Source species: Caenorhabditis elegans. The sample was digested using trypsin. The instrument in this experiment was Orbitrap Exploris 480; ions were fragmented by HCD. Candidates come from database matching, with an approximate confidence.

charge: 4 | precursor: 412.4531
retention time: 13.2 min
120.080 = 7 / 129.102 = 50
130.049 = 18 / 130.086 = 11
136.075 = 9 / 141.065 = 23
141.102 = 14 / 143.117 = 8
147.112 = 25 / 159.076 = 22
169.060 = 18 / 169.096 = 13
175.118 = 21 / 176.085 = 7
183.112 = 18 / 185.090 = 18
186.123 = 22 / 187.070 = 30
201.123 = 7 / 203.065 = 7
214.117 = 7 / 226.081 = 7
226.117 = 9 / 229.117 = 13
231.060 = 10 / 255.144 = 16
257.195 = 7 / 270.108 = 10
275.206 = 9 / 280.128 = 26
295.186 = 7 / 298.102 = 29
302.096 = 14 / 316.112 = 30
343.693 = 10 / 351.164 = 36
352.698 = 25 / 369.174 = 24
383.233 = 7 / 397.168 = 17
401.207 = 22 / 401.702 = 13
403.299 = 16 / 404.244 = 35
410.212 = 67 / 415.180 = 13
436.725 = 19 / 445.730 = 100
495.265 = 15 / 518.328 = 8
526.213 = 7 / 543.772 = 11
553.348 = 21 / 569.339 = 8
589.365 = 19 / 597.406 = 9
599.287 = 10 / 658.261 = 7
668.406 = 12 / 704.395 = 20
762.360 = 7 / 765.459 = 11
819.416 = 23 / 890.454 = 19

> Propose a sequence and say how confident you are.
EGEVENVADDADKKK
Posterior probability: 0.99

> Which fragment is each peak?
147.112 = y1, 275.206 = y2, 403.299 = y3, 518.328 = y4, 589.365 = y5, 295.186 = y5 2+, 704.395 = y6, 352.698 = y6 2+, 819.416 = y7, 410.212 = y7 2+, 890.454 = y8, 445.730 = y8 2+, 495.265 = y9 2+, 187.070 = b2, 316.112 = b3, 415.180 = b4, 658.261 = b6, 129.102 = y1-H2O, 130.086 = y1-NH3, 257.195 = y2-H2O, 343.693 = y6-H2O 2+, 401.207 = y7-H2O 2+, 401.702 = y7-NH3 2+, 436.725 = y8-H2O 2+, 543.772 = y10-NH3 2+, 169.060 = b2-H2O, 298.102 = b3-H2O, 397.168 = b4-H2O, 526.213 = b5-H2O, 159.076 = a2, 186.123 = internal-NV-CO, 201.123 = internal-EV-CO, 203.065 = internal-DD-CO, 214.117 = internal-NV, 229.117 = internal-EV, 231.060 = internal-DD, 302.096 = internal-ADD